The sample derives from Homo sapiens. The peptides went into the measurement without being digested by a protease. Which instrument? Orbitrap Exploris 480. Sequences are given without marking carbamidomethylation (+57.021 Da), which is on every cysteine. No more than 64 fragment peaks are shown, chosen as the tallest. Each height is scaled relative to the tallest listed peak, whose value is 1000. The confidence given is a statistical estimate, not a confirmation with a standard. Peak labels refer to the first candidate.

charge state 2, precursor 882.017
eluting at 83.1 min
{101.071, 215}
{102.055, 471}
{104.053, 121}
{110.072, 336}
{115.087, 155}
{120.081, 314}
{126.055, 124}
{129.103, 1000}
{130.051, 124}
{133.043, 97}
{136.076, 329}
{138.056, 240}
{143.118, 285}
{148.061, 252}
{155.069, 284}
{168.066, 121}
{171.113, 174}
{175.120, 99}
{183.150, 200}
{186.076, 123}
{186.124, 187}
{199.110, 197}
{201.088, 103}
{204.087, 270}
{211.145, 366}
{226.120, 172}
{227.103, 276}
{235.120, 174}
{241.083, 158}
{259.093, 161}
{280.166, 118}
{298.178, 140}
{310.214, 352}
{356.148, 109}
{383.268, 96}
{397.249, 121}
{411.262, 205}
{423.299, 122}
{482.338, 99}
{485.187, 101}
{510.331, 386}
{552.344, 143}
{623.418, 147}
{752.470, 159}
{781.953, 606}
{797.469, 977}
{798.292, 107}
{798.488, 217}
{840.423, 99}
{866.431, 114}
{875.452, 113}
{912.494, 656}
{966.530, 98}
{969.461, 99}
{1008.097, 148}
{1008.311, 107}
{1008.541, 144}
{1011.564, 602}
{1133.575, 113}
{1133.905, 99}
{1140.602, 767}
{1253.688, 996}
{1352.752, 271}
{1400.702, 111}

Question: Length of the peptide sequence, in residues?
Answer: It has 16 residues.

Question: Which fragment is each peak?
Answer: y1 at 175.12 | y7 at 797.47 | y8 at 912.49 | y9 at 1011.56 | y10 at 1140.60 | y11 at 1253.69 | y12 at 1352.75 | y14^2+ at 781.95 | b3 at 298.18 | b4 at 411.26 | b5 at 510.33 | b6 at 623.42 | b3-H2O at 280.17 | a4 at 383.27 | a5 at 482.34 | int PLV at 310.21 | int SPLV at 397.25 | int PLVL at 423.30 | int PLVLE at 552.34 | imm. Q at 101.07 | imm. E at 102.06

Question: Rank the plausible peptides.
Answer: LSPLVLEVDPNIQAVR
Confidence: fairly high
Other possibilities: none found

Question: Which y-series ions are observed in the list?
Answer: y1, y7, y8, y9, y10, y11, y12 and y14.

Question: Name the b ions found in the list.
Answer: b3, b4, b5 and b6.

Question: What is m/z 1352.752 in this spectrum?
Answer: Identity of m/z 1352.752: y12 - the last 12 residues (VLEVDPNIQAVR), charge 1+.